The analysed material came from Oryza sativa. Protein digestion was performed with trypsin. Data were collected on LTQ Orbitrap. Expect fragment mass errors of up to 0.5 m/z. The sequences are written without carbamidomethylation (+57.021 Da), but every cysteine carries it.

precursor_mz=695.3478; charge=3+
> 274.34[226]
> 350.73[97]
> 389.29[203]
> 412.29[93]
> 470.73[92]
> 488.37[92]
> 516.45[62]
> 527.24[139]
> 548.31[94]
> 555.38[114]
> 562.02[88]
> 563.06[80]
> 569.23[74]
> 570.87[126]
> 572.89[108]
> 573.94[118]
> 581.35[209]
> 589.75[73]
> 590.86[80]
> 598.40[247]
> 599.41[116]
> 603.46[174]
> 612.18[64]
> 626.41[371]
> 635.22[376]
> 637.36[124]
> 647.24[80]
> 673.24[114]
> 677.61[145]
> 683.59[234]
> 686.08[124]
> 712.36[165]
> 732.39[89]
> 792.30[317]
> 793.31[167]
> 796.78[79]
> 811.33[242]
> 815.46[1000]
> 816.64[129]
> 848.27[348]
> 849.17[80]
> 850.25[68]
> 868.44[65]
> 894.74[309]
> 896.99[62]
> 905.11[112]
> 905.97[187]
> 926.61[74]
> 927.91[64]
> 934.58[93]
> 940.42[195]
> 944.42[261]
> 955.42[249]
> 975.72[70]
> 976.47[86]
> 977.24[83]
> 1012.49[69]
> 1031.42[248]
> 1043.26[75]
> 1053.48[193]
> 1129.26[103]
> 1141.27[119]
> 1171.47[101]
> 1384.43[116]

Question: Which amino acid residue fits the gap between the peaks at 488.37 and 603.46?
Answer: Between the peaks lies a gap of 115.09, matching aspartate (D), for which the residue mass is 115.03.

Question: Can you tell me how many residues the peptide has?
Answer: It contains 18 residues.

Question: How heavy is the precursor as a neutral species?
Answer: From (m/z − 1.00728) × 3 we get 2083.022 Da.

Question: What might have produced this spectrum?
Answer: NVKPCLVELSEDPDVDVR [near certain]

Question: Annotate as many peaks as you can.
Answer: y2 at 274.34; y6++ at 350.73; y3 at 389.29; b8++ at 470.73; y4 at 488.37; y9++ at 516.45; b9++ at 527.24; b10-H2O++ at 562.02; b10++ at 570.87; y10++ at 572.89; b5-H2O at 581.35; y5 at 603.46; b11-H2O++ at 626.41; b11++ at 635.22; y11++ at 637.36; b6 at 712.36; b13-H2O++ at 732.39; b7 at 811.33; y7 at 815.46; y7 isotope at 816.64; b15++ at 848.27; b16-H2O++ at 896.99; b16++ at 905.97; b8 at 940.42; y8 at 944.42; b17++ at 955.42; y9 at 1031.42; b9 at 1053.48